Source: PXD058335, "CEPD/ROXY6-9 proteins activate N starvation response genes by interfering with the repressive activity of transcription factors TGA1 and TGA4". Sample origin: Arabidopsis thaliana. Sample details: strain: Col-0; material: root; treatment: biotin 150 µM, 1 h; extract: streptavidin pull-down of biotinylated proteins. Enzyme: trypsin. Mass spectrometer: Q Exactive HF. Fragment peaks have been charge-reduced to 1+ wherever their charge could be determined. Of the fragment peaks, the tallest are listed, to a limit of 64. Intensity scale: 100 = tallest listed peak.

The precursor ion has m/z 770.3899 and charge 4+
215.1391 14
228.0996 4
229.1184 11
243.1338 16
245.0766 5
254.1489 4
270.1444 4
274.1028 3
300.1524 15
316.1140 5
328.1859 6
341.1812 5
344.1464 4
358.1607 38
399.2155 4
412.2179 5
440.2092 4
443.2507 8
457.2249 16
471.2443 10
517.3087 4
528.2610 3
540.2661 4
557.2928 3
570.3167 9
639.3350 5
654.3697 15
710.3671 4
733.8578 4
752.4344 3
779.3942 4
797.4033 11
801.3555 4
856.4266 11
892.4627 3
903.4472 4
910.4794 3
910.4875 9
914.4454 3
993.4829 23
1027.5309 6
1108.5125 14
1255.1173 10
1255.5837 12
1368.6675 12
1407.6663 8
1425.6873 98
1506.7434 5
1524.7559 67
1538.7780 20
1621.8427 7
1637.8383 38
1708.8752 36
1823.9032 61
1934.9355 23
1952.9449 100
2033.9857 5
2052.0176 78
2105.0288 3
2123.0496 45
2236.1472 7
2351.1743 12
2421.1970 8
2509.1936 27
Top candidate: IEDLVSAS[+27.9949]LAVEDALVGLFDHSDHTLQR (prob. 0.30); or other (prob. 0.70)
Labelled peaks:
a_2	215.1391
int DL	229.1184
b_2	243.1338
int ED	245.0766
int SAS[+27.9949]	274.1028
int EDA	316.1140
int DLV	328.1859
int VED	344.1464
b_3	358.1607
a_4	443.2507
b_4	471.2443
y_4	517.3087
b_5	570.3167
b_6-H2O	639.3350
y_5	654.3697
b_7-H2O	710.3671
y_7	856.4266
y_16-H2O++	903.4472
y_8	993.4829
b_10	1027.5309
y_9	1108.5125
y_23++	1255.1173
y_10	1255.5837
y_11	1368.6675
y_12-H2O	1407.6663
y_12	1425.6873
y_13-H2O	1506.7434
y_13	1524.7559
y_14	1637.8383
y_15	1708.8752
y_16	1823.9032
y_17-H2O	1934.9355
y_17	1952.9449
y_18-H2O	2033.9857
y_18	2052.0176
y_19-H2O	2105.0288
y_19	2123.0496
y_20	2236.1472
y_21	2351.1743